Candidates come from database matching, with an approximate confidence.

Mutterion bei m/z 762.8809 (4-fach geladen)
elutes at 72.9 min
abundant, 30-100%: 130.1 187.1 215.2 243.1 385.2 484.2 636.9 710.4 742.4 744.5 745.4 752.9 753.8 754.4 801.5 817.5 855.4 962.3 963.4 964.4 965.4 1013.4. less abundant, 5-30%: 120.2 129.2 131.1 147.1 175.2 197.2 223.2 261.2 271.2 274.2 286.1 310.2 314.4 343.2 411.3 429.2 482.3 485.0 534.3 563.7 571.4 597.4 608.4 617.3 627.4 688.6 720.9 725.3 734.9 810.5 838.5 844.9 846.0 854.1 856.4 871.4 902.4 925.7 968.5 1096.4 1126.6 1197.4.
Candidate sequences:
1. LC[Carbamidomethyl]AEHNRPYMFSISTN[Deamidated]GTLLDRPLNK (prob. 95%)
PTMs: carbamidomethylation on C2 and deamidation on N16
Theoretical neutral mass: 3047.4957 Da
Error: -0.4 ppm
Backbone bonds with an ion: 14 of 25
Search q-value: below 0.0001
Organism: Salmonella phage
Measured neutral mass: 3047.494 Da
Annotated peaks: 120.2 = immonium F | 147.1 = y1 | 243.1 = y2-H2O | 261.2 = y2 | 274.2 = b2 | 314.4 = y5++ | 571.4 = b9++ | 627.4 = y5 | 636.9 = b10++ or y17+++ | 710.4 = b11++ | 725.3 = b6 | 742.4 = y6 | 753.8 = b12++ | 801.5 = b13-H2O++ | 810.5 = b13++ | 838.5 = y7-NH3 | 844.9 = b14-H2O++ | 854.1 = b14++ | 855.4 = y7 | 856.4 = y7 M+1 | 902.4 = y23+++ | 962.3 = b16++ | 968.5 = y8 or b25+++ | 1126.6 = y10

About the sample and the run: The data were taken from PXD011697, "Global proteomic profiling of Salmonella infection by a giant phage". Sample origin: Salmonella phage SPN3US. The sample: material: cells; medium: M9CA medium with glucose. Protease used: trypsin. The experiment used Orbitrap Fusion Lumos as its mass spectrometer. The fragment scans are low resolution (about ±0.5 m/z).